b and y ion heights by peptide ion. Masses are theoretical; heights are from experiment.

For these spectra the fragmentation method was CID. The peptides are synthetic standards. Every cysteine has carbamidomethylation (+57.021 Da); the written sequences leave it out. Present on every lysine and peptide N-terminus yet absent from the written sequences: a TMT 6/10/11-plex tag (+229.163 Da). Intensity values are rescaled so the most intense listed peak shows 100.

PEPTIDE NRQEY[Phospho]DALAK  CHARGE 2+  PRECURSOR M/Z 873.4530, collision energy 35
344.213 [3.0][b1+] 376.276 [28.0][y1+]
447.313 [19.0][y2+] 500.314 [11.0][b2+]
558.240 [1.0][b6++] 560.397 [8.0][y3+]
593.758 [3.0][b7++] 628.373 [8.0][b3+]
631.434 [100.0][y4+] 650.300 [3.0][b8++]
685.819 [1.0][b9++] 701.850 [8.0][y9++]
746.461 [13.0][y5+] 757.415 [21.0][b4+]
989.491 [14.0][y6+] 1000.445 [3.0][b5+]
1115.472 [76.0][b6+] 1118.533 [4.0][y7+]
1186.509 [6.0][b7+] 1246.592 [2.0][y8+]
1299.593 [11.0][b8+] 1370.630 [16.0][b9+]
1402.693 [3.0][y9+]

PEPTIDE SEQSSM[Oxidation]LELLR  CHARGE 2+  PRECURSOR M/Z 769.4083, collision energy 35
288.203 [3.0][y2+] 317.202 [7.0][b1+]
401.287 [27.0][y3+] 439.244 [4.0][y7++]
446.245 [22.0][b2+] 530.330 [5.0][y4+]
546.790 [2.0][y9++] 574.303 [15.0][b3+]
611.311 [2.0][y10++] 643.414 [9.0][y5+]
661.335 [11.0][b4+] 748.367 [100.0][b5+]
790.449 [2.0][y6+] 877.481 [6.0][y7+]
895.403 [12.0][b6+] 964.513 [7.0][y8+]
1008.487 [6.0][b7+] 1092.572 [14.0][y9+]
1137.530 [18.0][b8+] 1221.614 [4.0][y10+]
1250.614 [13.0][b9+] 1363.698 [12.0][b10+]

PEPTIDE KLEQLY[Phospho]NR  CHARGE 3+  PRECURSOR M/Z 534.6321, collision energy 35
175.119 [2.0][y1+] 294.218 [4.0][b1++]
350.760 [5.0][b2++] 415.281 [15.0][b3++]
479.310 [12.0][b4++] 508.234 [100.0][y7++]
587.428 [1.0][b1+] 645.276 [3.0][y4+]
657.367 [8.0][b6++] 700.512 [2.0][b2+]
714.389 [12.0][b7++] 1015.461 [1.0][y7+]

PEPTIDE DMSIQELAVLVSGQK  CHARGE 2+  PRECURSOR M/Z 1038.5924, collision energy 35
345.197 [14.0][b1+] 376.276 [21.0][y1+]
476.238 [15.0][b2+] 504.334 [7.0][y2+]
561.356 [25.0][y3+] 563.270 [30.0][b3+]
648.388 [90.0][y4+] 676.354 [25.0][b4+]
747.456 [55.0][y5+] 804.412 [38.0][b5+]
860.540 [100.0][y6+] 866.497 [3.0][y14++]
933.455 [75.0][b6+] 959.609 [53.0][y7+]
1030.646 [24.0][y8+] 1046.539 [36.0][b7+]
1117.576 [83.0][b8+] 1143.730 [33.0][y9+]
1216.645 [84.0][b9+] 1272.772 [29.0][y10+]
1329.729 [41.0][b10+] 1400.831 [32.0][y11+]
1428.797 [26.0][b11+] 1513.915 [9.0][y12+]
1515.829 [5.0][b12+] 1572.850 [2.0][b13+]
1600.947 [8.0][y13+] 1700.909 [5.0][b14+]
1731.988 [9.0][y14+]

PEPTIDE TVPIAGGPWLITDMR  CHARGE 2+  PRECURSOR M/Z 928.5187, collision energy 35
306.159 [20.0][y2+] 331.218 [22.0][b1+]
430.286 [39.0][b2+] 522.234 [1.0][y4+]
527.339 [2.0][b3+] 635.318 [4.0][y5+]
640.423 [11.0][b4+] 711.460 [12.0][b5+]
713.879 [2.0][y13++] 748.402 [3.0][y6+]
763.413 [3.0][y14++] 768.482 [6.0][b6+]
825.503 [10.0][b7+] 1031.534 [5.0][y8+]
1088.556 [5.0][y9+] 1108.635 [4.0][b9+]
1145.577 [17.0][y10+] 1216.614 [17.0][y11+]
1221.719 [8.0][b10+] 1329.698 [3.0][y12+]
1334.803 [8.0][b11+] 1426.751 [100.0][y13+]
1435.851 [2.0][b12+] 1525.820 [9.0][y14+]
1550.878 [30.0][b13+] 1681.918 [2.0][b14+]

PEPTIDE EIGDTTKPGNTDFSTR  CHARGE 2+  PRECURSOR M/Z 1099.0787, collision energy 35
359.213 [12.0][b1+] 472.297 [5.0][b2+]
497.733 [1.0][y9++] 510.267 [72.0][y4+]
529.318 [6.0][b3+] 625.294 [7.0][y5+]
644.345 [76.0][b4+] 676.362 [2.0][y10++]
679.390 [1.0][b9++] 726.342 [11.0][y6+]
726.886 [6.0][y11++] 745.393 [7.0][b5+]
777.410 [98.0][y12++] 834.923 [4.0][y13++]
840.385 [11.0][y7+] 844.449 [30.0][b12++]
846.441 [10.0][b6+] 863.434 [15.0][y14++]
897.406 [11.0][y8+] 917.983 [13.0][b13++]
919.976 [60.0][y15++] 961.499 [10.0][b14++]
994.459 [100.0][y9+] 1012.023 [13.0][b15++]
1203.698 [67.0][b7+] 1300.751 [1.0][b8+]
1351.717 [11.0][y10+] 1357.773 [4.0][b9+]
1452.764 [8.0][y11+] 1471.816 [4.0][b10+]
1553.812 [94.0][y12+] 1668.839 [3.0][y13+]
1687.890 [80.0][b12+] 1725.860 [11.0][y14+]
1834.959 [1.0][b13+] 1838.945 [8.0][y15+]

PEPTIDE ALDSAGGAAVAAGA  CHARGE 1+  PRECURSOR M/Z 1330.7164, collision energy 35
529.318 [2.0][b3+] 687.387 [8.0][b5+]
744.409 [8.0][b6+] 801.430 [19.0][b7+]
802.405 [1.0][y11+] 872.468 [45.0][b8+]
943.505 [84.0][b9+] 1030.516 [2.0][y13+]
1042.573 [100.0][b10+] 1113.610 [77.0][b11+]
1184.647 [64.0][b12+] 1241.669 [26.0][b13+]

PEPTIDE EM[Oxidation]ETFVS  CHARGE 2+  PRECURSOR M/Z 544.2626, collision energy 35
205.118 [10.0][y2+] 736.339 [10.0][b4+]
883.407 [100.0][b5+]